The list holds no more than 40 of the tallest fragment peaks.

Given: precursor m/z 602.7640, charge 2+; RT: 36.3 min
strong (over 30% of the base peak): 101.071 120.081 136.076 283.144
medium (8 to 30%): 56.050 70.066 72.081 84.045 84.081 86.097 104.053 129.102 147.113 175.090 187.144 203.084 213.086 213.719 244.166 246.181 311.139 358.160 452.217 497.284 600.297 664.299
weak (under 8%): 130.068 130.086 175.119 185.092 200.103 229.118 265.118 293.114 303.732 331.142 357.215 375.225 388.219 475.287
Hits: {"FYETPDSM[+15.9949]AK": "60%"}
Observed mass: 1203.513 Da
Fragment annotation:
283.144: a2
120.081: immonium F
136.076: immonium Y
104.053: immonium M
311.139: b2
147.113: y1
664.299: y6
600.297: y6-CH4SO
84.045: immonium E-H2O
70.066: immonium P
129.102: y1-H2O
452.217: y4
84.081: immonium K-NH3
213.086: internal PD
130.086: y1-NH3
293.114: internal YE
185.092: internal PD-CO
265.118: internal YE-CO
388.219: y4-CH4SO

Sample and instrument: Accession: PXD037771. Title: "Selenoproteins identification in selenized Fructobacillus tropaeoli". The sample was taken from Fructobacillus tropaeoli. Cell-free extract separated by SEC (Superdex 200) with ICP-MS detection of Se; main peak collected, reduced (DTT), alkylated (iodoacetamide), trypsin digested on filter; nanoLC C18 90 min gradient, Q Exactive HF MS/MS. Conditions of this sample: strain: CRL 2034; material: cell-free extract; medium: MRSf; time: 24 h growth; extract: size-exclusion chromatography selenium peak fraction, trypsin digest. Digestion enzyme: trypsin. Run on Q Exactive HF, fragmented with HCD.